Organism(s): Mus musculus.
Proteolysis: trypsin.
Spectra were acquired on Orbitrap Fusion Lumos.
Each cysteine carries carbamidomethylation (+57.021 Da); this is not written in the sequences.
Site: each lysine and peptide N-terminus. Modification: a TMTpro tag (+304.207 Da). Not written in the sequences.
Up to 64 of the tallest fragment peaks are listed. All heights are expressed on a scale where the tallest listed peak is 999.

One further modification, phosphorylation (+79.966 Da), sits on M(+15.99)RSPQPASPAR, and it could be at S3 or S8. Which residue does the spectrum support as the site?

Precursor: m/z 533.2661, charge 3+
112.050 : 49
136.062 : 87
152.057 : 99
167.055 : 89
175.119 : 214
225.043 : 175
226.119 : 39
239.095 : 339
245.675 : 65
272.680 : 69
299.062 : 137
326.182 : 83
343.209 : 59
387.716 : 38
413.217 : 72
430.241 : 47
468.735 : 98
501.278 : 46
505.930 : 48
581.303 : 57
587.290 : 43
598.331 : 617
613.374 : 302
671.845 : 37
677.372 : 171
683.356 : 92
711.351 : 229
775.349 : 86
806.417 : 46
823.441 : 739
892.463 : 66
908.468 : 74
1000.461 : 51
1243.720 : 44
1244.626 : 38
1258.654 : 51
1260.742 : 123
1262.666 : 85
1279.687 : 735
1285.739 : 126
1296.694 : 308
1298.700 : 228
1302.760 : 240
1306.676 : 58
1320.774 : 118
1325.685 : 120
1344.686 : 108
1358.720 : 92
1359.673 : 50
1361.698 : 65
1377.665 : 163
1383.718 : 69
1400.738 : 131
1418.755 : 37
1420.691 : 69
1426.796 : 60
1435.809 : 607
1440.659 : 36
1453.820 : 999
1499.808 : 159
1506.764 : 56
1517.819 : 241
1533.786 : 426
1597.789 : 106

The modification must be on S3, not on S8, to fit y6 at 598.331, b3 at 775.349 and y8 at 823.441. Localized to S3: M(+15.99)RS(+79.97)PQPASPAR.

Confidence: almost certain, 99%
What each peak is: 175.119 y1, 326.182 y3-NH3, 343.209 y3, 387.716 b4-H3PO4(2+), 413.217 y4-NH3, 430.241 y4, 501.278 y5, 581.303 y6-NH3, 598.331 y6, 677.372 b3-H3PO4, 711.351 b3-CH4SO, 775.349 b3, 806.417 y8-NH3, 823.441 y8, 892.463 y9-H3PO4, 1000.461 b5, 1325.685 b10-H3PO4, 1359.673 b10-CH4SO, 1597.789 prec